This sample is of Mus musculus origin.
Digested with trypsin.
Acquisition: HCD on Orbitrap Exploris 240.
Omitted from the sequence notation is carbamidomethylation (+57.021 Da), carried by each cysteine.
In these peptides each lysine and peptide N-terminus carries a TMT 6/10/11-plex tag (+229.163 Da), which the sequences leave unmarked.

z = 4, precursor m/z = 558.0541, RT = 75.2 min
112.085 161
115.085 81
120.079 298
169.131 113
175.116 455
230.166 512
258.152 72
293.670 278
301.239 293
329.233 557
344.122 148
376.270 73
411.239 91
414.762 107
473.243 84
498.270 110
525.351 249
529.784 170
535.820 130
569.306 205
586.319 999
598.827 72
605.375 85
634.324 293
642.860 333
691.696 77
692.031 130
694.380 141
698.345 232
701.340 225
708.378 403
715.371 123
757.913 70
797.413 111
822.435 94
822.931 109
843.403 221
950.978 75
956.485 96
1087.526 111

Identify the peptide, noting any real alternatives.
VPVFRPMDLMVEASPRR [very high]

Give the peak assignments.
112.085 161 R-NH3 immonium
115.085 81 unknown
120.079 298 F immonium
169.131 113 unknown
175.116 455 y1
230.166 512 intact tag
258.152 72 y4^2
293.670 278 y5^2
301.239 293 a1
329.233 557 b1
344.122 148 internal PMD
376.270 73 unknown
411.239 91 y3-NH3
414.762 107 b5^2
473.243 84 y8^2
498.270 110 y4-NH3
525.351 249 b3
529.784 170 y9^2
535.820 130 unknown
569.306 205 y5-NH3
586.319 999 b8^2
598.827 72 unknown
605.375 85 unknown
634.324 293 y16^3
642.860 333 b9^2
691.696 77 unknown
692.031 130 unknown
694.380 141 unknown
698.345 232 y6-NH3
701.340 225 y12^2
708.378 403 b10^2
715.371 123 y6
757.913 70 b11^2
797.413 111 y7-NH3
822.435 94 b12^2
822.931 109 b12^2 M+1
843.403 221 unknown
950.978 75 y16^2
956.485 96 unknown
1087.526 111 unknown